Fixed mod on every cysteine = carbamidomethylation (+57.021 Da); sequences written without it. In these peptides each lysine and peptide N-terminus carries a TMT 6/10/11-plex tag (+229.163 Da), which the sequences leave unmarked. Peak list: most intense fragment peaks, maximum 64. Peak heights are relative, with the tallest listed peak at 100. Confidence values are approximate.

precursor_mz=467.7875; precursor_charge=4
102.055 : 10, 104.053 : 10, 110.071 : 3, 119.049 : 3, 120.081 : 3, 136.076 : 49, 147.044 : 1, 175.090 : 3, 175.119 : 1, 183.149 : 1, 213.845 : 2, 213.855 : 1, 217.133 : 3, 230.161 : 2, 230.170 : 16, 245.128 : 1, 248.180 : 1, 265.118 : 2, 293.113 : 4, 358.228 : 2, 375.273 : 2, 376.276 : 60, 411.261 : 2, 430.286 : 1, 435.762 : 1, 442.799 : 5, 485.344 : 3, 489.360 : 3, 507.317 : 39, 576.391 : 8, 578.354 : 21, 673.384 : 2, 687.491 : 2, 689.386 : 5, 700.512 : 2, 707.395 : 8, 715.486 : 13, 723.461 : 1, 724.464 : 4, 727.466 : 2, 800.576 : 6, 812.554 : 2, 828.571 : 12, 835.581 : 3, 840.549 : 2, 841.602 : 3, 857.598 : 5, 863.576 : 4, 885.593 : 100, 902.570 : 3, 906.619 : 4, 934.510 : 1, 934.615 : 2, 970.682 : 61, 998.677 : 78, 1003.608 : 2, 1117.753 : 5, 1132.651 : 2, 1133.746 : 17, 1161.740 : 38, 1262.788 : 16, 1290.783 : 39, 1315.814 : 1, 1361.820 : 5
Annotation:
376.276 y_1
507.317 y_2
578.354 y_3
707.395 y_4
358.228 b_1
715.486 b_2
828.571 b_3
885.593 b_4
998.677 b_5
1161.740 b_6
1290.783 b_7
1361.820 b_8
689.386 y_4-H2O
687.491 a_2
800.576 a_3
857.598 a_4
970.682 a_5
1133.746 a_6
1262.788 a_7
265.118 int(YE-CO)
293.113 int(YE)
102.055 E immonium
104.053 M immonium
136.076 Y immonium
230.170 tag ion
Interpretation: QKLGIYEAMK, probability 99%
Calculated mass: 1867.1210 Da | Explained intensity: 86% | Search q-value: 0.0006 | Observed mass: 1867.121 Da

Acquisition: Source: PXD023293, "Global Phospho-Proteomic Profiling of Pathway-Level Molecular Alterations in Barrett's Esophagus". Material from Homo sapiens was analysed. Experimental condition: material: esophageal biopsy; multiplexed: Barrett's esophagus, paired adjacent normal and non-Barrett's control biopsies. Digested with trypsin. The instrument in this experiment was Q Exactive HF-X. Peaks come from MaxQuant's processed lists, in which most multiply charged fragments are given as 1+.